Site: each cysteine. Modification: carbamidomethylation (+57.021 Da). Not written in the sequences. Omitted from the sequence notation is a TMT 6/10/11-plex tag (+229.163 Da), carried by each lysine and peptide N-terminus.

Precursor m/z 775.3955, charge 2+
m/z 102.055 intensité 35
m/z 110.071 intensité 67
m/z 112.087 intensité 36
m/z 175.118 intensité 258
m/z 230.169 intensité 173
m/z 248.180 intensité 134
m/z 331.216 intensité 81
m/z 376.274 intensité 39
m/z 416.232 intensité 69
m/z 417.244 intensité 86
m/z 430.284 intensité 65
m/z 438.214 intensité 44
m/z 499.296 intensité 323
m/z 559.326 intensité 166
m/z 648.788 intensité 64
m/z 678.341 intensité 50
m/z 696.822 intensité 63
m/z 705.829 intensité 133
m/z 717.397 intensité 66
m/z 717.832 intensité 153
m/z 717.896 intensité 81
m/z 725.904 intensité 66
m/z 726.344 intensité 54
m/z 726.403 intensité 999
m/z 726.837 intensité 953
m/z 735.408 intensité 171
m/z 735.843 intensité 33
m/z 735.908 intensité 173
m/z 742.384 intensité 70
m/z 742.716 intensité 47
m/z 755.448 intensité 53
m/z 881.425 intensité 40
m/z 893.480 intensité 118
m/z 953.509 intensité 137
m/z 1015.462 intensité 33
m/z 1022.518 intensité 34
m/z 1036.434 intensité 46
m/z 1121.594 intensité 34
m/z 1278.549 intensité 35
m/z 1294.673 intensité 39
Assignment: TVEPVES[Phospho]PQVR
P(correct): 99%
Not ruled out: none
Explained intensity: 47%
Backbone bonds with an ion: 6 of 10
Protein's organism: Danio rerio
Observed mass: 1548.776 Da
Annotation: 102.055 is immonium E; 112.087 is immonium R-NH3; 175.118 is y(1); 230.169 is intact tag; 331.216 is b(1); 430.284 is b(2); 499.296 is y(4); 559.326 is b(3); 726.403 is parent-H3PO4++; 755.448 is b(5); 893.480 is y(8)-H3PO4; 953.509 is b(7)-H3PO4; 1022.518 is y(9)-H3PO4; 1121.594 is y(10)-H3PO4

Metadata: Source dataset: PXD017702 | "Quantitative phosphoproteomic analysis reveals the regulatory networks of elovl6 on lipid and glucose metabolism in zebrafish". Origin (species): Danio rerio. Conditions of this sample: material: liver; extract: IMAC phosphopeptide enrichment; tmt mix: wild type and elovl6 knockout livers. Proteolytic enzyme: trypsin. MS/MS on Q Exactive Plus, fragmentation by HCD.